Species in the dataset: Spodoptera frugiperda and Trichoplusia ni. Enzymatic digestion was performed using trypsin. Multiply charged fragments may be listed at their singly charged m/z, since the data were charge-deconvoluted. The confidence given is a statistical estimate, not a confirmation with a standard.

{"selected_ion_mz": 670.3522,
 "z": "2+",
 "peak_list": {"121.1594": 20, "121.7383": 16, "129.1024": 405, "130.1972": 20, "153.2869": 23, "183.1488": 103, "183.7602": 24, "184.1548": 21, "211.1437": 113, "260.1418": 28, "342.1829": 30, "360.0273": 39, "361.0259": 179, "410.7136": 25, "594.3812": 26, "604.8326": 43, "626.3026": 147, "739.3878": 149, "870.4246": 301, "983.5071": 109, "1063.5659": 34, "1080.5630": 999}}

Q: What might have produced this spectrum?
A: MKPLMLQGHER (very strong)

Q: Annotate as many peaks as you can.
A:
ion	m/z
y5+	626.3026
y6+	739.3878
y7+	870.4246
y8+	983.5071
y9+	1080.5630
y10++	604.8326
b2+	260.1418
internal-PL-CO	183.1488
internal-PL	211.1437
internal-PLM	342.1829

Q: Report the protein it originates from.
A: Eukaryotic translation initiation factor 3 subunit I (LOC118262336, A0A9R0CU55, Spodoptera frugiperda), residues 1 to 11 (other genes whose proteins hold it: 1).

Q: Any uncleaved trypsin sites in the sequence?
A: No site was missed.

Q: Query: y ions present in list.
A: y5, y6, y7, y8, y9 and y10.